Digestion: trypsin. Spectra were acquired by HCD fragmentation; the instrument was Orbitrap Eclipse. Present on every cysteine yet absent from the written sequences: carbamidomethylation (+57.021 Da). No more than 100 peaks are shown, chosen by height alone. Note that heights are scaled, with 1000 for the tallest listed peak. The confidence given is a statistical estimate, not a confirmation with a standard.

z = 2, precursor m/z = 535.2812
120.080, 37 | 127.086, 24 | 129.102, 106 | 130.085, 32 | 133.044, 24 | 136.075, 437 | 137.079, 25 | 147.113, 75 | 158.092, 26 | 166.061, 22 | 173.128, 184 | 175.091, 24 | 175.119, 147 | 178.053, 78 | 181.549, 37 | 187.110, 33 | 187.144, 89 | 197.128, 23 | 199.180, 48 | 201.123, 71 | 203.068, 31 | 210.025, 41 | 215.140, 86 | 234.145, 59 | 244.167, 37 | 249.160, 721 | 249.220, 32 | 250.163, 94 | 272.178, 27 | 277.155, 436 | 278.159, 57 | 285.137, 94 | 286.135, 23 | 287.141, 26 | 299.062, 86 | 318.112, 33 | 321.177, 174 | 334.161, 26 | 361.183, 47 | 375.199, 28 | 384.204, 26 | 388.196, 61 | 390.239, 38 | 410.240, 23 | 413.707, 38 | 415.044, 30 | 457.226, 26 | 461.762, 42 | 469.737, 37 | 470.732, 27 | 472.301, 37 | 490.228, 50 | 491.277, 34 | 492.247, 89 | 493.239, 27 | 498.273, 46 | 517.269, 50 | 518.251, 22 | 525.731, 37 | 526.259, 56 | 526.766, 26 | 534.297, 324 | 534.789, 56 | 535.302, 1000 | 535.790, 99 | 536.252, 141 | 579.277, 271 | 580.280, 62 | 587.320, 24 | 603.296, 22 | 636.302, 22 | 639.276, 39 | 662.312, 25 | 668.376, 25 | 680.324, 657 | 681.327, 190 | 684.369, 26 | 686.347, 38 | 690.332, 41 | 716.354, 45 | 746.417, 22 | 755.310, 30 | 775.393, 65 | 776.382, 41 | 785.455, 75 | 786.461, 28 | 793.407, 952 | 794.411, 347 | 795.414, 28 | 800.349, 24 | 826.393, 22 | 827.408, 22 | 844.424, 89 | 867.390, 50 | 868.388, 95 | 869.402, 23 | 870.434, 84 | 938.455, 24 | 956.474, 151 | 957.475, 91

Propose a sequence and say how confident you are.
LYLTSSTER
Reliability: 99%
Could also be: none

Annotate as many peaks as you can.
{"136.08": "immonium Y", "137.08": "immonium Y isotope", "158.09": "y1-NH3", "175.12": "y1", "187.14": "internal-LT-CO", "197.13": "internal-LT-H2O", "215.14": "internal-LT", "249.16": "a2", "250.16": "a2 isotope", "277.16": "b2", "278.16": "b2 isotope", "287.14": "y2-NH3", "388.20": "y7-H2O++", "390.24": "b3", "469.74": "y8-H2O++", "491.28": "b4", "492.25": "y4", "579.28": "y5", "580.28": "y5 isotope", "662.31": "y6-H2O", "680.32": "y6", "681.33": "y6 isotope", "775.39": "y7-H2O", "776.38": "y7-NH3", "793.41": "y7", "794.41": "y7 isotope", "795.41": "y7 2nd isotope", "938.46": "y8-H2O", "956.47": "y8", "957.48": "y8 isotope"}

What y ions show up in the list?
y1, y4, y5, y6, y7 and y8.

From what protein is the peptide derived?
Disintegrin and metalloproteinase domain-containing protein 17 (ADAM17, P78536), residues 81 to 89.

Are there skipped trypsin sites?
It has none.